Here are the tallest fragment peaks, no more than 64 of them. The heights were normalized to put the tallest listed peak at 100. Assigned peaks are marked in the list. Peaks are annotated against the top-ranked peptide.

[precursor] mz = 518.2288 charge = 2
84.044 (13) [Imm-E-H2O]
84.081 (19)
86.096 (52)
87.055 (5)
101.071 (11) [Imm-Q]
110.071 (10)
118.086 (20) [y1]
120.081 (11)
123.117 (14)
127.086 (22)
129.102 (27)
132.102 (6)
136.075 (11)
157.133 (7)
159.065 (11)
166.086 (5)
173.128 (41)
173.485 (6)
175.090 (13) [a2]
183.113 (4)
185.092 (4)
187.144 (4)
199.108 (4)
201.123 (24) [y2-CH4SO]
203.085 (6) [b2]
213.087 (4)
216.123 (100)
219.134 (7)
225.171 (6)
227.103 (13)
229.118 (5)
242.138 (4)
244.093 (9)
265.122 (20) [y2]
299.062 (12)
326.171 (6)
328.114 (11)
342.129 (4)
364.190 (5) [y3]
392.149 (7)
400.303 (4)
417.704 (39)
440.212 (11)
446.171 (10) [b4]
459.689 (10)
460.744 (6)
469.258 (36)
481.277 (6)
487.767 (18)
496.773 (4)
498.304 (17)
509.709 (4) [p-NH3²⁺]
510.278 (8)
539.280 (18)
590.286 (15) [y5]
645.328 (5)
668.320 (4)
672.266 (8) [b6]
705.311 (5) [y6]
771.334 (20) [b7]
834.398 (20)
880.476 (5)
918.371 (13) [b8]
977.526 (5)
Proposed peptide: AMQDPEVM[+15.9949]V
How sure: 0.99
Molecular formula: C42H70N10O16S2; Precursor error: +1.7 ppm; Share of listed intensity explained: 22%; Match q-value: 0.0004

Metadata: The sample was prepared from Homo sapiens. The sample: run type: fraction series; strain: SK-N-MC expressing HLA-A*02:01; material: cells; health: Ewing sarcoma; treatment: interferon gamma; dose: 100 IU/mL; time: 24 h; extract: HLA class I peptides (bb7.2 immunoprecipitation); fraction: 7. No protease was added before measurement. Instrument: Orbitrap Fusion (fragmentation by HCD).